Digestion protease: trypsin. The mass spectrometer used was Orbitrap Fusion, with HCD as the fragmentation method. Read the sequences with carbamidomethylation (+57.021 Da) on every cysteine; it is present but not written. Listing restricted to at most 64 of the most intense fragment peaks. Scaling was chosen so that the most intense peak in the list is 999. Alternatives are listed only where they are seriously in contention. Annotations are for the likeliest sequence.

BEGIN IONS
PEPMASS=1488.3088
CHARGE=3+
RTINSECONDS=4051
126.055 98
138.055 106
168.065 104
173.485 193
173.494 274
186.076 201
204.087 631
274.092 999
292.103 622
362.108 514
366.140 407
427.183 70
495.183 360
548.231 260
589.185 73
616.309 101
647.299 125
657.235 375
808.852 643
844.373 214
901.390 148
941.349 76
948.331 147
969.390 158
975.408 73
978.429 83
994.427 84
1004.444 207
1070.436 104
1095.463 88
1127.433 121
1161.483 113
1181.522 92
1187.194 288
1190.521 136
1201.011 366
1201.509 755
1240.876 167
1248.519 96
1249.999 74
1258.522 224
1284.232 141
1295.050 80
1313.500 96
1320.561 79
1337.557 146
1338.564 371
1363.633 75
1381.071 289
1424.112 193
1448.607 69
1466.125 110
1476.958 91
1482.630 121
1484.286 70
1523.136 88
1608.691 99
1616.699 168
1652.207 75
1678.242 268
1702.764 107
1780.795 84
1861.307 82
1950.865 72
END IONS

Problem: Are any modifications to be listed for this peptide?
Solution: Nope.

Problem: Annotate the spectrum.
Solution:
ion	m/z
y4	548.231
y5 +V	647.299
y8 +GNW	1004.444
y9 +W	1190.521
y11 +EE	1448.607
y13 +PA	1616.699
y13++	808.852
y14++ +A	844.373
y15++ +N	901.390
y16++ +W	994.427
y18++ +SD	1095.463
y20++ +PN	1201.011
y21++ +D	1258.522
y23++ +SA	1337.557
y24++ +S	1381.071
y26++ +GL	1466.125
y27++ +N	1523.136
b5	616.309
b8 +DDE	975.408
b9 +W	1161.483
b10 +S	1248.519
b15	1702.764
y21-NH3++	1249.999
precursor-NH3+++	1482.630
internal-PAEE	427.183
y20++ 13C	1201.509

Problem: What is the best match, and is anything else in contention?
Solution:
* NQPYIDDEWSGLNGLSSADPNSDWNAPAEEWGNWVDEER (very strong, 99%)

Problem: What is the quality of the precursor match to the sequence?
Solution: Referenced to the computed m/z of 1488.3059, the error is +1.9 ppm.